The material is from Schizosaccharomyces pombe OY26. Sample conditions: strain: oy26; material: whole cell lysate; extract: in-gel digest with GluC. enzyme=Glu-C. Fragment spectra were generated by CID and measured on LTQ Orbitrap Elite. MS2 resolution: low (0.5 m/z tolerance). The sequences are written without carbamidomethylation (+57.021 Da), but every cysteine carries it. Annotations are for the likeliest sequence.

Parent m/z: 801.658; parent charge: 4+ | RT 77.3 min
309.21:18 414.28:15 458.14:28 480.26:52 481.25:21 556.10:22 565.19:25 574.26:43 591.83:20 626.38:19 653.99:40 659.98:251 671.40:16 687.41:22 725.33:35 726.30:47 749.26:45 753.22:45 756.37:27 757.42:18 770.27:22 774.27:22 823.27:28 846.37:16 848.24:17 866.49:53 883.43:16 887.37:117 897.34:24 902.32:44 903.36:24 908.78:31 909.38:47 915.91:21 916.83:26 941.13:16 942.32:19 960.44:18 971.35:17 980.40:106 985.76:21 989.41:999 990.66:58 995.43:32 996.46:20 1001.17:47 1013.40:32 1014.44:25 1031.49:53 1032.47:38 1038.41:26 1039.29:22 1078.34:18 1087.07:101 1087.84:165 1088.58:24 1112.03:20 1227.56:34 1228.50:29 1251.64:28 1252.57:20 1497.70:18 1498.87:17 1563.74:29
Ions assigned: 458.14 b4 | 480.26 y4 | 481.25 y4 13C | 659.98 y18+++ | 753.22 y7 | 756.37 b7-H2O | 866.49 y8 | 960.44 b8 | 980.40 y18-H2O++ or y18-NH3++ | 989.41 y18++ | 1013.40 b9-H2O | 1031.49 b9 | 1032.47 b9 13C | 1038.41 y19++ | 1087.07 y20++ | 1227.56 b11 | 1228.50 b11 13C | 1251.64 y11 | 1252.57 y11 13C | 1563.74 y14
Match: (ac)-SSQLKSTWAPVPSTKPSQPCKIGTDFKGE
Posterior probability: 0.99
PTMs: acetylation on the N-terminus
Monoisotopic mass: 3202.5969 Da
Explained intensity: 59%
Bonds covered: 10 of 28
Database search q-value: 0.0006
Source protein: Uncharacterized WD repeat-containing protein C9G1.05 (SPAC9G1.05, O14301)
Protein positions: 2-30
Protein's organism: Schizosaccharomyces pombe
Stretches of unproven order: S1-L4, K5-W8, P12-K15, P16-Q18, P19-K21, G23-D25, F26-E29